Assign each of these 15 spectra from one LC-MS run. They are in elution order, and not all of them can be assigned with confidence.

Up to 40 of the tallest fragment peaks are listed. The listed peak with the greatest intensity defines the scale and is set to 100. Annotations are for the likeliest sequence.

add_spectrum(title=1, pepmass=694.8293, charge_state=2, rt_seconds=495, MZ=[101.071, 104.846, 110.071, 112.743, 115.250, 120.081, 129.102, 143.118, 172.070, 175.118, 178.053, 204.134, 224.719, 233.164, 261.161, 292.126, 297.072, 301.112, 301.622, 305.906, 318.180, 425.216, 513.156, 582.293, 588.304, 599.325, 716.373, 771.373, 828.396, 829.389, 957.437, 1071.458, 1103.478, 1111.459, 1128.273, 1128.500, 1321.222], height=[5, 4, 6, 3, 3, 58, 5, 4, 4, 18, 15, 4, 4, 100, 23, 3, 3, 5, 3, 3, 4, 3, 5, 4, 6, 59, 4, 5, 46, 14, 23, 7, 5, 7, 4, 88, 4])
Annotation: [(175.118, "y1+"), (599.325, "y5+"), (771.373, "y6+"), (828.396, "y7+"), (957.437, "y8+"), (1128.500, "y10+"), (261.161, "b2+"), (318.180, "b3+"), (582.293, "y5-NH3+"), (233.164, "a2+"), (172.070, "int GN"), (301.112, "int GNE"), (425.216, "int PNNV"), (120.081, "Imm-F")]
Candidate: FIGNEGD(cam)PNNVR
Match confidence: 0.75
Lower-ranked matches: other [0.25]

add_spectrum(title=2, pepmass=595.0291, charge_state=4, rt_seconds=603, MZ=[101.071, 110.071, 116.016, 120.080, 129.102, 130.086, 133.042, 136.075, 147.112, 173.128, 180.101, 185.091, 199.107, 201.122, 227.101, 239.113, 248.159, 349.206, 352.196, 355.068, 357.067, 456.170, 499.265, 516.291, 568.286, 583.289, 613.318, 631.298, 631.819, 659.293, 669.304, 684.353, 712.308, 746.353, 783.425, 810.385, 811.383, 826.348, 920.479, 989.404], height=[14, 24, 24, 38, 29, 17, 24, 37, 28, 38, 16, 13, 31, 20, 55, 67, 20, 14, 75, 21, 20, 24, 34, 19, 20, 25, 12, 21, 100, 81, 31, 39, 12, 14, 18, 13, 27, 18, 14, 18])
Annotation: [(147.112, "y1+"), (248.159, "y2+"), (349.206, "y3+"), (613.318, "y5+"), (684.353, "y6+"), (783.425, "y7+"), (920.479, "y8+"), (583.289, "y11++"), (631.819, "y12++"), (746.353, "y14++"), (239.113, "b2+"), (352.196, "b3+"), (499.265, "b4+"), (659.293, "b5+"), (129.102, "y1-H2O+"), (130.086, "y1-NH3+"), (631.298, "a5+"), (185.091, "int PS"), (199.107, "int PE-CO"), (227.101, "int PE"), (456.170, "int PEND"), (110.071, "Imm-H"), (120.080, "Imm-F"), (133.042, "Imm-C(cam)"), (136.075, "Imm-Y")]
Candidate: THIFC(cam)PENDPSASHVATYTTK isolated at M+1
Match confidence: 0.99
Lower-ranked matches: -
Modifications: carbamidomethylation on C5
Elemental formula: C103H154N28O35S
Calculated mass: 2375.0852 Da
Matched intensity: 73%
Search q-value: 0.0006

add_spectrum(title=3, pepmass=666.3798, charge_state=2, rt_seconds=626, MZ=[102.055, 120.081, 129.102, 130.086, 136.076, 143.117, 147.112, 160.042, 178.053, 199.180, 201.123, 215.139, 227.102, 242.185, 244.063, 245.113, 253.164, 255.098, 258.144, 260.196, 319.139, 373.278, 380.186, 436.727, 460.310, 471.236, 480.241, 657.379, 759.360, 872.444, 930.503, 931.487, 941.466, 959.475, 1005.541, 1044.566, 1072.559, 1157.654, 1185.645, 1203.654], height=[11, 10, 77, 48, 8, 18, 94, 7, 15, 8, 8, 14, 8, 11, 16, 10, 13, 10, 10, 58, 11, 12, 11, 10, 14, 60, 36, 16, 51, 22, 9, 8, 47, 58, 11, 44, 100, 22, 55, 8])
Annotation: [(147.112, "y1+"), (260.196, "y2+"), (373.278, "y3+"), (460.310, "y4+"), (759.360, "b6+"), (380.186, "b6++"), (872.444, "b7+"), (436.727, "b7++"), (959.475, "b8+"), (480.241, "b8++"), (1072.559, "b9+"), (1185.645, "b10+"), (129.102, "y1-H2O+"), (130.086, "y1-NH3+"), (242.185, "y2-H2O+"), (253.164, "b2-NH3+"), (941.466, "b8-H2O+"), (471.236, "b8-H2O++"), (931.487, "a8+"), (1044.566, "a9+"), (1157.654, "a10+"), (201.123, "int IS"), (102.055, "Imm-E")]
Candidate: IRSESE(cam)ISLLK
Match confidence: 0.25
Lower-ranked matches: IRSE(cam)SEISLLK [0.25]; (cam)-IRSESEISLLK [0.15]; other [0.35]
These differ only in where the modification sits.

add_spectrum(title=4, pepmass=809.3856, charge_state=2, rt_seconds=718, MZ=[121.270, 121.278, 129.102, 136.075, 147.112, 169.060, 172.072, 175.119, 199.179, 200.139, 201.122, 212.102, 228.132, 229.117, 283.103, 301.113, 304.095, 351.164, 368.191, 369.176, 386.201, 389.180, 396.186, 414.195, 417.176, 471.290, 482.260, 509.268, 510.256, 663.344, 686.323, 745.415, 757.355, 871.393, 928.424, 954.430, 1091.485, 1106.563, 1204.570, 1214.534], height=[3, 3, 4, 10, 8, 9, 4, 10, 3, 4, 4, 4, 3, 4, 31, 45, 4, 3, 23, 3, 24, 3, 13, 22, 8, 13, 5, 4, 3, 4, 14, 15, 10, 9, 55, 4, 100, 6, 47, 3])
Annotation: [(175.119, "y1+"), (686.323, "y5+"), (757.355, "y6+"), (871.393, "y7+"), (928.424, "y8+"), (1091.485, "y9+"), (1204.570, "y10+"), (301.113, "b3+"), (414.195, "b4+"), (169.060, "b2-H2O+"), (283.103, "b3-H2O+"), (396.186, "b4-H2O+"), (509.268, "b5-H2O+"), (510.256, "b5-NH3+"), (386.201, "a4+"), (172.072, "int GN"), (200.139, "int NI-CO"), (228.132, "int NI"), (136.075, "Imm-Y")]
Candidate: Q(deam)GNIIYGNAGYYQR
Match confidence: 0.85
Lower-ranked matches: QGN(deam)IIYGNAGYYQR [0.15]
These differ only in where the modification sits.
Modifications: deamidation on Q1
Elemental formula: C72H104N20O23
Calculated mass: 1616.7583 Da
Matched intensity: 76%
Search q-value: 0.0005

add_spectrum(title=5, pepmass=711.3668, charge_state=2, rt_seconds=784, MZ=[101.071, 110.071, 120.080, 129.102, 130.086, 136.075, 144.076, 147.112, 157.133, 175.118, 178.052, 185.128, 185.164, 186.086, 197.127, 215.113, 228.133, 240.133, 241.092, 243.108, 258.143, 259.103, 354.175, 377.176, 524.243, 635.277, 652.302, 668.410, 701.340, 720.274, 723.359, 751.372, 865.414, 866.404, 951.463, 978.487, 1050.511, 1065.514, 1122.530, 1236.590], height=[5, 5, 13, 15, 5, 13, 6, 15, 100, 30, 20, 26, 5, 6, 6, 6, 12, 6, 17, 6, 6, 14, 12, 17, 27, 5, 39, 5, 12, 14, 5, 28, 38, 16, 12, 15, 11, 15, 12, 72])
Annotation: [(175.118, "y1+"), (377.176, "y3+"), (524.243, "y4+"), (652.302, "y5+"), (751.372, "y6+"), (865.414, "y7+"), (978.487, "y8+"), (1065.514, "y9+"), (1236.590, "y12+"), (185.128, "b2+"), (635.277, "y5-NH3+"), (157.133, "a2+"), (228.133, "int LN"), (240.133, "int GSL-H2O"), (258.143, "int GSL"), (259.103, "int GGGS"), (101.071, "Imm-Q"), (120.080, "Imm-F")]
Candidate: AIGGGSLNVQFSDR isolated at M+1
Match confidence: 0.99
Lower-ranked matches: -
Modifications: none
Elemental formula: C60H97N19O21
Calculated mass: 1419.7106 Da
Matched intensity: 68%
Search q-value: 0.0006

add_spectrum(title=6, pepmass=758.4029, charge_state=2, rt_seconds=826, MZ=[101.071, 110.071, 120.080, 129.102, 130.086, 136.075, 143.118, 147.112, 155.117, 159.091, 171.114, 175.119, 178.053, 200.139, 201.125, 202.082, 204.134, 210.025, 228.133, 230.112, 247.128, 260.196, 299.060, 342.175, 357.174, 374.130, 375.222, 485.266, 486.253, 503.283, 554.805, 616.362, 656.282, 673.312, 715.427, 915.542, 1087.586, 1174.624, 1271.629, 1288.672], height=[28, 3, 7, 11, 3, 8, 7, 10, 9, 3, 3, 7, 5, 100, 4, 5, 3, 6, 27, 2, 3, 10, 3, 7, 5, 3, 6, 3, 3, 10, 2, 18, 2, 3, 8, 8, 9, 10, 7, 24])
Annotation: [(147.112, "y1+"), (260.196, "y2+"), (375.222, "y3+"), (503.283, "y4+"), (616.362, "y5+"), (715.427, "y6+"), (915.542, "y8+"), (1087.586, "y10+"), (1174.624, "y11+"), (1288.672, "y12+"), (228.133, "b2+"), (342.175, "b3+"), (129.102, "y1-H2O+"), (130.086, "y1-NH3+"), (485.266, "y4-H2O+"), (486.253, "y4-NH3+"), (1271.629, "y12-NH3+"), (101.071, "a1+"), (200.139, "a2+"), (202.082, "int NS"), (357.174, "int IQD"), (374.130, "int NSGD")]
Candidate: (cam)-AVNSGDSLVIQDLK
Match confidence: 0.65
Lower-ranked matches: other [0.35]

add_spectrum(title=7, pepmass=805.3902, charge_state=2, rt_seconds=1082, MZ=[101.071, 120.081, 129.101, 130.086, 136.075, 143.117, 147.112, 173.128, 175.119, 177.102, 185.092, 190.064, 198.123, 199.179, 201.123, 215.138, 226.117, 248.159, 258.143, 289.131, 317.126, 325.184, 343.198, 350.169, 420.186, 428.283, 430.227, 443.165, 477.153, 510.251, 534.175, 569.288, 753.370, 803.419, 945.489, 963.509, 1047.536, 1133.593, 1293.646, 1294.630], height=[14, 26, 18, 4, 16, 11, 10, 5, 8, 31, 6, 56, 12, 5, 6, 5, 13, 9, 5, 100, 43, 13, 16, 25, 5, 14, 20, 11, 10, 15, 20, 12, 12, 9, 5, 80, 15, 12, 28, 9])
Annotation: [(147.112, "y1+"), (248.159, "y2+"), (510.251, "y4+"), (753.370, "y7+"), (963.509, "y9+"), (1293.646, "y12+"), (317.126, "b2+"), (477.153, "b3+"), (534.175, "b4+"), (129.101, "y1-H2O+"), (130.086, "y1-NH3+"), (945.489, "y9-H2O+"), (190.064, "a1+"), (289.131, "a2+"), (258.143, "int LGS"), (569.288, "int PLGSVD"), (120.081, "Imm-F")]
Candidate: (cam)-C(cam)VC(cam)GLPLGSVDFTK
Match confidence: 0.70
Lower-ranked matches: other [0.30]

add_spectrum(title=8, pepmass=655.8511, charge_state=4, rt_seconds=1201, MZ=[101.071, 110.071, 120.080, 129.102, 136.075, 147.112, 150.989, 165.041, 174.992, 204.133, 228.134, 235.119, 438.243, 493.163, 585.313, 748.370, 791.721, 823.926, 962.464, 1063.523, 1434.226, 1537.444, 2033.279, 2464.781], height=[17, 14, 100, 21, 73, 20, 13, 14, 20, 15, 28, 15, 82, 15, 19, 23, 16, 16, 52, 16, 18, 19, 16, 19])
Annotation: [(147.112, "y1+"), (204.133, "y2+"), (438.243, "y4+"), (585.313, "y5+"), (748.370, "y6+"), (962.464, "y8+"), (228.134, "b2+"), (129.102, "y1-H2O+"), (235.119, "int PH"), (101.071, "Imm-Q"), (110.071, "Imm-H"), (120.080, "Imm-F"), (136.075, "Imm-Y")]
Candidate: LNENQGVVHQVIGAVVDVYFPHGK isolated at M+1
Match confidence: 0.85
Lower-ranked matches: other [0.15]
Modifications: none
Elemental formula: C119H183N33O34
Calculated mass: 2618.3605 Da
Matched intensity: 73%
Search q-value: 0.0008

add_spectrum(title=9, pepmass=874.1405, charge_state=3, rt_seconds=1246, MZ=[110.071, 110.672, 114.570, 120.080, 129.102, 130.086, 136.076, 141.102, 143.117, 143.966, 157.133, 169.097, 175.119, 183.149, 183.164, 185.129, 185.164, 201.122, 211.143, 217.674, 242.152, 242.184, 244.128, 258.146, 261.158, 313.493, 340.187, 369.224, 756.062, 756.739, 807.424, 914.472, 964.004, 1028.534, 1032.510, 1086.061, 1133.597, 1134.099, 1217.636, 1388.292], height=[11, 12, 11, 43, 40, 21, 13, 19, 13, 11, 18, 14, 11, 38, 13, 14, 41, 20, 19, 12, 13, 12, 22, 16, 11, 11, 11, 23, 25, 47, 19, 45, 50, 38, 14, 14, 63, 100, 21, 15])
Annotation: [(175.119, "y1+"), (807.424, "y13++"), (914.472, "y15++"), (964.004, "y16++"), (1028.534, "y17++"), (1133.597, "y19++"), (1217.636, "y21++"), (185.129, "b2+"), (157.133, "a2+"), (1134.099, "y19++ 13C")]
Candidate: ALPAPLEVVDENDREIQLTLINR isolated at M+2
Match confidence: 0.90
Lower-ranked matches: -
Modifications: none
Elemental formula: C114H192N32O38
Calculated mass: 2617.4075 Da
Matched intensity: 39%
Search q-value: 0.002

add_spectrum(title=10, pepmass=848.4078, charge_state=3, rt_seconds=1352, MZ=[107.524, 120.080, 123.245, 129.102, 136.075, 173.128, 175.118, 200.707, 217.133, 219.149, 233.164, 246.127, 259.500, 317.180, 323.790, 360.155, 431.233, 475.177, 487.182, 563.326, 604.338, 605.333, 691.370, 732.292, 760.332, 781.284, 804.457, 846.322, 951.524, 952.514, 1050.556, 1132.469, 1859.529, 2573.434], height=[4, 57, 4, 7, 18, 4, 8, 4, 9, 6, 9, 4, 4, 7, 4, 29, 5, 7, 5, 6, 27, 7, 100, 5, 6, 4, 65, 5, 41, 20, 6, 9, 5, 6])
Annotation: [(175.118, "y1+"), (604.338, "y5+"), (691.370, "y6+"), (804.457, "y7+"), (951.524, "y8+"), (1132.469, "b11+"), (360.155, "int DPF"), (475.177, "int DPFD"), (120.080, "Imm-F")]
Candidate: SSGIDSVNQEDPFDVFISTTNIR isolated at M+2
Match confidence: 0.90
Lower-ranked matches: -
Modifications: none
Elemental formula: C109H169N29O41
Calculated mass: 2540.2031 Da
Matched intensity: 68%
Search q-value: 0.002

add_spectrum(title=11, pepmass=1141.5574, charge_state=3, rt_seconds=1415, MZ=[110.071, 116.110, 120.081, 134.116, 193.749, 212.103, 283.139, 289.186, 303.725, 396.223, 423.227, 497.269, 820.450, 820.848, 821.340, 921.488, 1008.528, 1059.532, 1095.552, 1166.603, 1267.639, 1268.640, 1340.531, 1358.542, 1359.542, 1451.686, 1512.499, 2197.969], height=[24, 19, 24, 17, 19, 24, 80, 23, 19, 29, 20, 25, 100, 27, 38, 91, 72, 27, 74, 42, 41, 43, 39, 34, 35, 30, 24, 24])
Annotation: [(289.186, "y3+"), (820.450, "y8+"), (921.488, "y9+"), (1008.528, "y10+"), (1095.552, "y11+"), (1166.603, "y12+"), (1267.639, "y13+"), (1358.542, "b17+"), (1340.531, "b17-H2O+"), (212.103, "int PN"), (283.139, "int PNA"), (396.223, "int PNAI"), (497.269, "int PNAIT"), (120.081, "Imm-F"), (1268.640, "y13+ 13C"), (1359.542, "b17+ 13C")]
Candidate: GGSGGGGSGSSYSFGGVPNAITSLVTASSTPASYLAAK isolated at M+2
Match confidence: 0.60
Lower-ranked matches: other [0.40]

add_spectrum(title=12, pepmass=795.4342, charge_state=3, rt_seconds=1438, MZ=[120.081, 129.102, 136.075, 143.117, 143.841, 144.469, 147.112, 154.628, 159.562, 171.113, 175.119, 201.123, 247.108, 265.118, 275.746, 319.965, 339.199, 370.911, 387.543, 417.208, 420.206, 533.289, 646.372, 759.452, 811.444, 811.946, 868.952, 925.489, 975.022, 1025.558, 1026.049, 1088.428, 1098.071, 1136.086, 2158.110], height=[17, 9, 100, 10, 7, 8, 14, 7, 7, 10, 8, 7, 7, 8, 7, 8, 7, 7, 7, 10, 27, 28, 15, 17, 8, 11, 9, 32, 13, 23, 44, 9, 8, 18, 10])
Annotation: [(147.112, "y1+"), (420.206, "y4+"), (533.289, "y5+"), (646.372, "y6+"), (759.452, "y7+"), (811.444, "y14++"), (868.952, "y15++"), (925.489, "y16++"), (975.022, "y17++"), (1025.558, "y18++"), (171.113, "b2+"), (129.102, "y1-H2O+"), (1098.071, "y19-H2O++"), (417.208, "b4-H2O+"), (143.117, "a2+"), (201.123, "int TV"), (247.108, "int YT-H2O"), (265.118, "int YT"), (120.081, "Imm-F"), (136.075, "Imm-Y"), (811.946, "y14++ 13C")]
Candidate: LGYTVLDRPFFDTVLIITGDK isolated at M+1
Match confidence: 0.99
Lower-ranked matches: -
Modifications: none
Elemental formula: C112H175N25O32
Calculated mass: 2382.2835 Da
Matched intensity: 71%
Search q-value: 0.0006

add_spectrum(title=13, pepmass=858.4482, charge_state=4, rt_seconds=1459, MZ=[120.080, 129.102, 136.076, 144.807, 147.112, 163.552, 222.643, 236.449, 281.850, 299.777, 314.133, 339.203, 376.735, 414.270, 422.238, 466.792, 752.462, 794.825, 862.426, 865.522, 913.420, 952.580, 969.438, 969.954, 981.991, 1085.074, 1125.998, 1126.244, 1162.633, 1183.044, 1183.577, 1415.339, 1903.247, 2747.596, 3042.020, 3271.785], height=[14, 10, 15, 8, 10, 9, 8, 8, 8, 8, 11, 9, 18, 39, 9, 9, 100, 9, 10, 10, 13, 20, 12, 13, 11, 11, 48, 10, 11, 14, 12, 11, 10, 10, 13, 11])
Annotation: [(147.112, "y1+"), (414.270, "y4+"), (752.462, "y7+"), (376.735, "y7++"), (952.580, "y9+"), (862.426, "b8+"), (129.102, "y1-H2O+"), (314.133, "int PTD"), (339.203, "int PLQ"), (120.080, "Imm-F"), (136.076, "Imm-Y")]
Candidate: DKFGSDIVNTFDIAHYNPTDIISLPLQPLGK isolated at M+2
Match confidence: 0.20
Lower-ranked matches: DKFGSDIVNTFDIAHYN(deam)PTDIISLPLQPLGK isolated at M+1 [0.20]; DKFGSDIVN(deam)TFDIAHYNPTDIISLPLQPLGK isolated at M+1 [0.20]; other [0.40]
Deamidation and a 13C precursor both add about 1 Da.

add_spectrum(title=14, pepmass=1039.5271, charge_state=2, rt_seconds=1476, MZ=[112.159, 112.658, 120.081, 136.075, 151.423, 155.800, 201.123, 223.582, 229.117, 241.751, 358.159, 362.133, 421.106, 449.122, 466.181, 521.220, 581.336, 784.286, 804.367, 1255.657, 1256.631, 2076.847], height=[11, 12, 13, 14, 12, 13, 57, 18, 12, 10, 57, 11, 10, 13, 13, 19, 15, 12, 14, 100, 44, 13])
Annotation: [(1255.657, "y11+"), (229.117, "b2+"), (358.159, "b3+"), (521.220, "b4+"), (804.367, "b7-H2O+"), (201.123, "a2+"), (120.081, "Imm-F"), (136.075, "Imm-Y")]
Candidate: DIEYSTLPSTIEFLTGYK isolated at M+1
Match confidence: 0.90
Lower-ranked matches: -
Modifications: none
Elemental formula: C96H145N19O32
Calculated mass: 2076.0303 Da
Matched intensity: 58%
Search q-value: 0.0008

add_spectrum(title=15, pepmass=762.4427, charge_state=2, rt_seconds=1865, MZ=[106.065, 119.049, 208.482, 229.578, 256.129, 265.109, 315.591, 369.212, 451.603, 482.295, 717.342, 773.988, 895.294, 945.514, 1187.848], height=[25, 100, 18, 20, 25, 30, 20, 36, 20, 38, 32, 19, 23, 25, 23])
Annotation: [(717.342, "y6+"), (256.129, "b2+"), (369.212, "b3+"), (482.295, "b4+")]
Candidate: (fo)-NLILLLVGNELER
Match confidence: 0.40
Lower-ranked matches: other [0.60]

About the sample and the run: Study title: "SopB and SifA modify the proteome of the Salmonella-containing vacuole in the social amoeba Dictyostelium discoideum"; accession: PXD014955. Species listed for the study: Dictyostelium discoideum and Salmonella enterica subsp. enterica serovar Typhimurium str. 14028S. Recorded for this sample: fraction: gel slice 3. Digestion was done with trypsin. Spectra were acquired by HCD fragmentation; the instrument was Q Exactive.